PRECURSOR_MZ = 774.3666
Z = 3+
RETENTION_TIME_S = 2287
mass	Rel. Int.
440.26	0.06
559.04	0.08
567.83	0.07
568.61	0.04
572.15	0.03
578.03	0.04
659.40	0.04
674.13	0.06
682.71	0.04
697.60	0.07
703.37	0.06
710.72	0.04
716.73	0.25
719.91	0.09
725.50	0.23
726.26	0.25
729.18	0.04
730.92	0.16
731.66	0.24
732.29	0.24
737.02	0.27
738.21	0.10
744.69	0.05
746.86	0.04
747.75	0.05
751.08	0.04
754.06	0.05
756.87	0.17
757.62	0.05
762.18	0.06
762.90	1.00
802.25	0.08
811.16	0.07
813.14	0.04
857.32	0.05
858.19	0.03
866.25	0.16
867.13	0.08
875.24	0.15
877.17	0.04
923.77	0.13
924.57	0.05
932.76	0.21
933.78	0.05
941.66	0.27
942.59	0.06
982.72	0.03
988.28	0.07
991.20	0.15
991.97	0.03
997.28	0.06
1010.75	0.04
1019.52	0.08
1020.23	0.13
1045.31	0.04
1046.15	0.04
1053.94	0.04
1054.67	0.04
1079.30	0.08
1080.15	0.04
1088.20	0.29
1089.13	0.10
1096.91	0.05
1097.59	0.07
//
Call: [Acetyl]-ATNEDQKQTESGRHQEVGHK
Probability correct: 99%
Alternatives: none
Modified residues: acetylation on the N-terminus
Elemental formula: C93H149N33O37
Monoisotopic mass: 2320.0792 Da
Precursor error: -0.5 ppm
Bond coverage: 8 of 19
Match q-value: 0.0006
Observed mass: 2320.078 Da
Assigned peaks: [(567.83, "y_10++"), (737.02, "y_19+++"), (746.86, "y_13++"), (875.24, "y_15++"), (932.76, "y_16++ or b_16-H2O++"), (941.66, "b_16++"), (991.20, "b_17++"), (1019.52, "b_18++"), (1088.20, "b_19++")]

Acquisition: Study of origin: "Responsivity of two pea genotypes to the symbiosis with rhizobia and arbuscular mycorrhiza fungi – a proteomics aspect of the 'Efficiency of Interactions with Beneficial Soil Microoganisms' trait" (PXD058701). Organism(s): Lathyrus oleraceus. Conditions of this sample: strain: k-3358 (low responsive); material: root; treatment: Rhizobium leguminosarum bv. viciae RCAM 1026 + arbuscular mycorrhizal fungi; time: 4 weeks growth; medium: non-sterile soil. Protease for the digest: trypsin. How were the spectra acquired? On LTQ Orbitrap, using CID. The fragment scans are low resolution (about ±0.5 m/z).